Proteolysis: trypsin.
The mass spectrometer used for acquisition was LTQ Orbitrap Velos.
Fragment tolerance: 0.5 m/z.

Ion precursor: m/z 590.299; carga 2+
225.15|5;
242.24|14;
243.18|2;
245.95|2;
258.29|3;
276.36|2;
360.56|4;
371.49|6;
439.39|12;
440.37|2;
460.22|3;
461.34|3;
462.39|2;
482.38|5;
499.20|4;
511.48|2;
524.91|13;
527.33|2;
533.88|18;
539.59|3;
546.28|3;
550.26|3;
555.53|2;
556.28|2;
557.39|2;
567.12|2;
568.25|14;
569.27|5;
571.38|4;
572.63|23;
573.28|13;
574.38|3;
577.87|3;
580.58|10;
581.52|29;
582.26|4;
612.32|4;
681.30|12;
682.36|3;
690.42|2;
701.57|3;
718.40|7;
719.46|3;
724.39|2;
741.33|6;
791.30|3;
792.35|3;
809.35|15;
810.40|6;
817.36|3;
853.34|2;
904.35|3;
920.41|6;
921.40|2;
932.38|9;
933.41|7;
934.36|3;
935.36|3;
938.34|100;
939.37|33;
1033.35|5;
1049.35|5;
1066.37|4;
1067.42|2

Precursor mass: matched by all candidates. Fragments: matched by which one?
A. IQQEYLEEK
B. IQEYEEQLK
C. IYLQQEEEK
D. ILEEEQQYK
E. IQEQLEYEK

E: IQEQLEYEK. b and y ion matches: 10 for A, 9 for B, 5 for C, 3 for D and 15 for E.

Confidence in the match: 99%
Ion assignments:
y7	938.34
y7 isotope	939.37
prec-H2O²⁺	581.52
y8²⁺	533.88
y6	809.35
y4	568.25
b2	242.24
y8-H2O²⁺	524.91
y3	439.39
y5	681.30
y6 isotope	810.40
y7-H2O	920.41
b6	741.33
b2-NH3	225.15
y4 isotope	569.27
b8	1033.35
y8-NH3	1049.35
y8	1066.37
b5	612.32
b4	499.20
b7	904.35
y5 isotope	682.36
y6-NH3	792.35
y6-H2O	791.30
y4-H2O	550.26
y3 isotope	440.37
y8 isotope	1067.42
b6-NH3	724.39